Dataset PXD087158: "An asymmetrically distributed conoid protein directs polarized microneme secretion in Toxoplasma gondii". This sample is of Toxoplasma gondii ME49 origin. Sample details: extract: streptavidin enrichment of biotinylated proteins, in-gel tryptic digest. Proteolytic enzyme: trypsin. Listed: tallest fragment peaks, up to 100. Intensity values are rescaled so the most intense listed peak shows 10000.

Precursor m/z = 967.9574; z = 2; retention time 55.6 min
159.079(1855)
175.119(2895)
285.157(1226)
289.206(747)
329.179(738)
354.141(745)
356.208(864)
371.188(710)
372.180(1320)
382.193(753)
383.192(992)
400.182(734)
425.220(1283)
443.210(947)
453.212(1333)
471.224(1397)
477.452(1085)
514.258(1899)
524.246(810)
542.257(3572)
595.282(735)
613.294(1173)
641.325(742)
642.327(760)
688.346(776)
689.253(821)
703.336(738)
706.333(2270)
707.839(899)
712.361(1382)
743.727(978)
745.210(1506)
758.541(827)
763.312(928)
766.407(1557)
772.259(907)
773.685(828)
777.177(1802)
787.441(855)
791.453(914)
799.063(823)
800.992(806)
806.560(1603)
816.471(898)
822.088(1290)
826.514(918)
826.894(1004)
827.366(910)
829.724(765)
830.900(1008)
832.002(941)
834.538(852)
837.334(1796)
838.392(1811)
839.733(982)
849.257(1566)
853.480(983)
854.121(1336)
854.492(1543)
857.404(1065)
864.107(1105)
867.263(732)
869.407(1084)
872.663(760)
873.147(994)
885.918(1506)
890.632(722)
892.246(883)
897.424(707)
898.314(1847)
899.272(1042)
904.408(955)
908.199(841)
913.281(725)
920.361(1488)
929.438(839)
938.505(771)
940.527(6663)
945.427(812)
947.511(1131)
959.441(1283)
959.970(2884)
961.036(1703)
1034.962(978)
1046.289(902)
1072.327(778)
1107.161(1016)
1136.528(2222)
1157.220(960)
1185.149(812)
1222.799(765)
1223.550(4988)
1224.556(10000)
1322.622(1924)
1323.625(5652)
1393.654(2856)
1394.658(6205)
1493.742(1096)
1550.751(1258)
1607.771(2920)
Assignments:
175.119  y1
524.246  b7-H2O
542.257  b7
595.282  b8-H2O
613.294  b8
706.333  y6
712.361  b9
830.900  y17-NH3++
959.441  p-NH3++
1136.528  y10
1223.550  y11
1322.622  y12
1393.654  y13
Peptide call: AAN[Deamidated]AGGVAVSGLEMSQNAMR (65%); alternatively something else (35%)